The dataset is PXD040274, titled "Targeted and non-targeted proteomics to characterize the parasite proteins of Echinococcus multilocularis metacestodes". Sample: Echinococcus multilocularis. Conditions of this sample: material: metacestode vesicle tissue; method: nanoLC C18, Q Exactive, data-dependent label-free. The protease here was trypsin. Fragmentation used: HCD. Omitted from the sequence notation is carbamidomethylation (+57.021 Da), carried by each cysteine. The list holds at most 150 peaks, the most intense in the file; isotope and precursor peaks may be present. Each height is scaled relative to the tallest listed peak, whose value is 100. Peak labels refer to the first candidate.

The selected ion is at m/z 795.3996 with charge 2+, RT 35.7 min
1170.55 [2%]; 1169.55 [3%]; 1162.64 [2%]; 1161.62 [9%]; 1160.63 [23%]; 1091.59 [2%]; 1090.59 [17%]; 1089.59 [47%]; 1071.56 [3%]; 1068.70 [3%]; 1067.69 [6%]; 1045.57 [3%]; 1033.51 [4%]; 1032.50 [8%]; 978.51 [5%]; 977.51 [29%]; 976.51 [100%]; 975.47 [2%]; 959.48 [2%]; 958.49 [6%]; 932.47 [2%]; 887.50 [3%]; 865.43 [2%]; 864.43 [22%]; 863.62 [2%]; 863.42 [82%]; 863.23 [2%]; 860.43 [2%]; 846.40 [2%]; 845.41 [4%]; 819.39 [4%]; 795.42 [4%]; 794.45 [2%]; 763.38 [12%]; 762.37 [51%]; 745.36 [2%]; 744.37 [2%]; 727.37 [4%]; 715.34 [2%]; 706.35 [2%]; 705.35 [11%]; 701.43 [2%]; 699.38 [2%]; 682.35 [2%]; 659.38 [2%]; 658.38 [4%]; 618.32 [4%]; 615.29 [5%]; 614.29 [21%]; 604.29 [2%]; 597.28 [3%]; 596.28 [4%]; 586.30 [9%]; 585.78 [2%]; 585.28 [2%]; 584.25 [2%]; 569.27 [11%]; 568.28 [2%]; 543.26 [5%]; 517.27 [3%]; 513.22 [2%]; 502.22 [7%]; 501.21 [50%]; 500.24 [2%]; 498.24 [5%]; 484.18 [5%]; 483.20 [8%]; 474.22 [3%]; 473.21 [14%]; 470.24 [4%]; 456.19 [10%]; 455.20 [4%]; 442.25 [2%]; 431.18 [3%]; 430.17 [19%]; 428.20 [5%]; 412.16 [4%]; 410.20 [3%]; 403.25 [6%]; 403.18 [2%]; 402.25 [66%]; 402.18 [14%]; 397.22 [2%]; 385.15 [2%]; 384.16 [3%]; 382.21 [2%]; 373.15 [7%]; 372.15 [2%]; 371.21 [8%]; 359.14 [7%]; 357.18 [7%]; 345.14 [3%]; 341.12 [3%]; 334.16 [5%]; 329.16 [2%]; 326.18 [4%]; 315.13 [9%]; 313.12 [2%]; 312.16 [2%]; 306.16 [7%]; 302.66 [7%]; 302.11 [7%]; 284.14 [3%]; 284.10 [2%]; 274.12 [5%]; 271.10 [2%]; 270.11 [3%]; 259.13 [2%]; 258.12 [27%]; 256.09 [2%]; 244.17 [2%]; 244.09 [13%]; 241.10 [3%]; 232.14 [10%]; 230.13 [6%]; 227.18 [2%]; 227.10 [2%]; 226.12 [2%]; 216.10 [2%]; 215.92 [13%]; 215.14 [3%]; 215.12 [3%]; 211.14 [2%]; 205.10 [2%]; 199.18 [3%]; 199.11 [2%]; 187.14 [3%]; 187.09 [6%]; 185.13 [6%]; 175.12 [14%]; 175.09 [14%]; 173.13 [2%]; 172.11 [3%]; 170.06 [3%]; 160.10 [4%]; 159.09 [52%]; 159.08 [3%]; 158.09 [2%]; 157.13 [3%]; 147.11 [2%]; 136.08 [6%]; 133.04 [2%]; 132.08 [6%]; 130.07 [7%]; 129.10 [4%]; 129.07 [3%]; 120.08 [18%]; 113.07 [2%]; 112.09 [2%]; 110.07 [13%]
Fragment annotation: 175.12 -> y1 +R, 232.14 -> y2 +G, 402.25 -> y4 +GI, 517.27 -> y5 +D, 618.32 -> y6 +T, 705.35 -> y7 +S, 762.37 -> y8 +G, 863.42 -> y9 +T, 976.51 -> y10 +I, 1089.59 -> y11 +I, 1160.63 -> y12 +A, 129.07 -> b2 +AG, 244.09 -> b3 +D, 430.17 -> b4 +W, 501.21 -> b5 +A, 614.29 -> b6 +I, 158.09 -> y1-NH3, 215.12 -> y2-NH3, 744.37 -> y8-H2O, 845.41 -> y9-H2O, 846.40 -> y9-NH3, 958.49 -> y10-H2O, 959.48 -> y10-NH3, 412.16 -> b4-H2O, 483.20 -> b5-H2O, 596.28 -> b6-H2O, 216.10 -> a3, 402.18 -> a4, 473.21 -> a5, 586.30 -> a6, 157.13 -> internal AI-CO, 159.08 -> internal TG, 185.13 -> internal AI, 187.14 -> internal IT-CO, 199.18 -> internal II-CO, 215.14 -> internal IT, 227.18 -> internal II, 230.13 -> internal WA-CO, 258.12 -> internal WA, 274.12 -> internal DW-CO, 302.11 -> internal DW, 359.14 -> internal GDW, 371.21 -> internal WAI, 373.15 -> internal DWA, 112.09 -> imm. R-NH3, 159.09 -> imm. W, 160.10 -> imm. W+i, 259.13 -> internal WA+i, 403.18 -> a4+i, 403.25 -> y4+i, 431.18 -> b4+i, 474.22 -> a5+i, 502.22 -> b5+i, 597.28 -> b6-H2O+i, 615.29 -> b6+i, 706.35 -> y7+i, 763.38 -> y8+i, 864.43 -> y9+i, 865.43 -> y9+2i, 977.51 -> y10+i, 978.51 -> y10+2i, 1090.59 -> y11+i, 1091.59 -> y11+2i
Interpretation: AGDWAIITGSTDGIGR
Assignment confidence: confident, 99%
Alternative assignments: n/a
Intensity explained: 72%
Neutral mass: 1588.785 Da
Residues whose order the peaks leave open: A1-G2, G13-I14